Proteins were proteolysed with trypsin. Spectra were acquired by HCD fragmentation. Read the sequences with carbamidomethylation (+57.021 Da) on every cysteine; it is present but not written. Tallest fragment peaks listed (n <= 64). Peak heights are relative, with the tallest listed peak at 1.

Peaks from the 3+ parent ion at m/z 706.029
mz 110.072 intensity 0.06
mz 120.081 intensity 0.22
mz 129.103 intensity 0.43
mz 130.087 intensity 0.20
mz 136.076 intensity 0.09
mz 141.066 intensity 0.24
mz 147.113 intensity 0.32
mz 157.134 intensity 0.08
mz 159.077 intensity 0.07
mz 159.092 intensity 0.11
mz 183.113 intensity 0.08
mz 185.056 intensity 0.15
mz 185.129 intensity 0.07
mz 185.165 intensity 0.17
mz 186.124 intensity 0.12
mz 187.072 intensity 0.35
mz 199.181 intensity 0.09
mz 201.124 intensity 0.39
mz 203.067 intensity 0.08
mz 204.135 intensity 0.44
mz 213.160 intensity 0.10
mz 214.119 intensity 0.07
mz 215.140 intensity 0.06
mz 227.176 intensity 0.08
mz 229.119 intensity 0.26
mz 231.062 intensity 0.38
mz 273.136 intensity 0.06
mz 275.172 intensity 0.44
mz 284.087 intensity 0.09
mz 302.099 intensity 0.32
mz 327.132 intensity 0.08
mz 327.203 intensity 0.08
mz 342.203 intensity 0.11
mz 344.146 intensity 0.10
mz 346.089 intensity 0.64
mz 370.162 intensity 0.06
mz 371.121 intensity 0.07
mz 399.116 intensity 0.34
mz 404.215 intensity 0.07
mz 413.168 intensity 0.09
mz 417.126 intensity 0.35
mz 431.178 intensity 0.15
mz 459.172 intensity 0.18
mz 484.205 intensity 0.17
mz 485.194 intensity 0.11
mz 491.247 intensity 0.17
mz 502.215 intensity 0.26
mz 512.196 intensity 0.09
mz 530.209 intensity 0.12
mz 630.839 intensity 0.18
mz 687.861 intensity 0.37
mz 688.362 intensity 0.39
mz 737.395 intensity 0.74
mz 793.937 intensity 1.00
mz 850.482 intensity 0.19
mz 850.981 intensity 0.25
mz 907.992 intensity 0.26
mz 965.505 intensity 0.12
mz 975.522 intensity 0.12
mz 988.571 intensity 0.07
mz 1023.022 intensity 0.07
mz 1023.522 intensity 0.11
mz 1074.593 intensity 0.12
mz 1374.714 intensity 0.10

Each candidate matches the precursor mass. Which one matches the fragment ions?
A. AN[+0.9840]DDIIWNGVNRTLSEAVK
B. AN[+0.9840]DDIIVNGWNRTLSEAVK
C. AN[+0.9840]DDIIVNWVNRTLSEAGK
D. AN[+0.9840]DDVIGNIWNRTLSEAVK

AN[+0.9840]DDIIVNWVNRTLSEAGK, listed as C. The number of matched b and y ions is 11 for A, 14 for B, 20 for C and 8 for D.

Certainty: 99%
Peak labels:
793.937  y14++
737.395  y13++
346.089  internal N[+0.9840]DD
275.172  y3
204.135  y2
129.103  y1-H2O
201.124  internal LS
688.362  y12++ isotope
231.062  internal N[+0.9840]D
687.861  y12++
417.126  b4
187.072  b2
399.116  b4-H2O
302.099  b3
147.113  y1
502.215  a5
229.119  internal DI
907.992  y16++
850.981  y15++ isotope
130.087  y1-NH3
850.482  y15++
459.172  internal N[+0.9840]DDI
630.839  y11++
185.165  internal IV-CO
491.247  y5
975.522  y9
186.124  y2-H2O
1074.593  y10
965.505  y17++
530.209  b5
1023.522  y18++ isotope
342.203  internal DII
159.092  W immonium
213.160  internal IV
1374.714  y12
344.146  internal DDI
284.087  b3-H2O
512.196  b5-H2O
199.181  internal II-CO
327.203  internal IVN
183.113  internal LS-H2O
227.176  internal II
203.067  internal N[+0.9840]D-CO
1023.022  y18++
214.119  internal VN
404.215  y4
159.077  a2
215.140  internal TL